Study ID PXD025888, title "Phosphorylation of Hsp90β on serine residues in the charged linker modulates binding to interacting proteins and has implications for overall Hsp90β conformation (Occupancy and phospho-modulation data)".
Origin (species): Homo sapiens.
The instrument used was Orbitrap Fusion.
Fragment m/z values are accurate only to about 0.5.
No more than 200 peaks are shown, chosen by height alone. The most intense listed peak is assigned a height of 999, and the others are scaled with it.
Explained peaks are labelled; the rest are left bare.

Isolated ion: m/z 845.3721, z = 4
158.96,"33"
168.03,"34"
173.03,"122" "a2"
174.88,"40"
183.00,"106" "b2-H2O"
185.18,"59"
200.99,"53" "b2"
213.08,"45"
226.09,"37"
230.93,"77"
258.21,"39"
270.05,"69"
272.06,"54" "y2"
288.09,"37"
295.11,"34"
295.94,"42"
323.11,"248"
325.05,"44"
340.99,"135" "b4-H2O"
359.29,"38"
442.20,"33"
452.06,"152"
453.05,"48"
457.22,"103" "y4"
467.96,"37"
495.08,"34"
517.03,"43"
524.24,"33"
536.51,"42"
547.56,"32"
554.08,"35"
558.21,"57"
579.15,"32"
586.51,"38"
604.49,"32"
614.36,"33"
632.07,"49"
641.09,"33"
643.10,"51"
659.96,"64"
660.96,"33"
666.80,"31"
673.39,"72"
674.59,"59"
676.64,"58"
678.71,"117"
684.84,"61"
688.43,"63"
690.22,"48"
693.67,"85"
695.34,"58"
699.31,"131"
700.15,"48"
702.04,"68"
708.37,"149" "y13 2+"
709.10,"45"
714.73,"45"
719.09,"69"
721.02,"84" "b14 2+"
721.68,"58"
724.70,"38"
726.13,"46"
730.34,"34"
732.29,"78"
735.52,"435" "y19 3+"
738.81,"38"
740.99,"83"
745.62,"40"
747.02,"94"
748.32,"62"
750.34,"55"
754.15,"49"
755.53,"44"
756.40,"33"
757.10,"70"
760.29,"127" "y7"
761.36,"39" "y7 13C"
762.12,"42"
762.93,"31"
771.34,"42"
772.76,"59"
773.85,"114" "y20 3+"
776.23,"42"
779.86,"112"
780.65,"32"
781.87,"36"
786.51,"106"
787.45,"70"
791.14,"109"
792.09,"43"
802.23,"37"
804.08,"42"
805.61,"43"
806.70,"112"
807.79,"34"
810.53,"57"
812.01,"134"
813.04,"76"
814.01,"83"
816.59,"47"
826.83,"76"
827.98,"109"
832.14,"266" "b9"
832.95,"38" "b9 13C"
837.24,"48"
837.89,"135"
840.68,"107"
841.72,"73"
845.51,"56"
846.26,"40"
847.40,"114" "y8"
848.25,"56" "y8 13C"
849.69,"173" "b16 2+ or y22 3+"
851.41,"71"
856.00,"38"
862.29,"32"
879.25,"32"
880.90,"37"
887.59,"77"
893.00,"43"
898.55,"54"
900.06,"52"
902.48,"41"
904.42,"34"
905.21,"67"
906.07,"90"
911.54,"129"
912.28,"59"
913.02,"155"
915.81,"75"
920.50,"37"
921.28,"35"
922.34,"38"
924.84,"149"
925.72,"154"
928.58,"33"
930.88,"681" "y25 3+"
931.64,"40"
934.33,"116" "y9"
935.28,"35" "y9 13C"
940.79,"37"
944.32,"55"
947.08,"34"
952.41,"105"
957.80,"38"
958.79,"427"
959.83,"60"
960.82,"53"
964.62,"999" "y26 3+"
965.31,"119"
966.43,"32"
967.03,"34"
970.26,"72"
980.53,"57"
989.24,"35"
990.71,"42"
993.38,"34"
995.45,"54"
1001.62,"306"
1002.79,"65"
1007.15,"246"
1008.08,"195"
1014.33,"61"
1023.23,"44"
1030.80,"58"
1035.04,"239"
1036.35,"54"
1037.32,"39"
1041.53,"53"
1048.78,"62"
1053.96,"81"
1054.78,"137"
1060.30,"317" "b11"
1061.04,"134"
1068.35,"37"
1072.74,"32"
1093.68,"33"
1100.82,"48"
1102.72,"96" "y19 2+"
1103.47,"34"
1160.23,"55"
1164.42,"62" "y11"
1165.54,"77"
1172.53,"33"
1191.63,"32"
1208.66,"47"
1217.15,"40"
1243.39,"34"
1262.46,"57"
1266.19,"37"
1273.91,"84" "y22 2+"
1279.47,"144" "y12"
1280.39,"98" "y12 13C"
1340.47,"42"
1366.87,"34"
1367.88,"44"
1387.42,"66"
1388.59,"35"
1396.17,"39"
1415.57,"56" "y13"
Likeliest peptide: EAGTETGGENNDK(+8)EEEEK(+8)K(+8)DETSSSSEANSR(+10)
ID confidence: 99%
Modifications: a heavy SILAC label on K13, a heavy SILAC label on K18, a heavy SILAC label on K19 and a heavy SILAC label on R31
Precursor mass error: +1.2 ppm
Protein's organism: Homo sapiens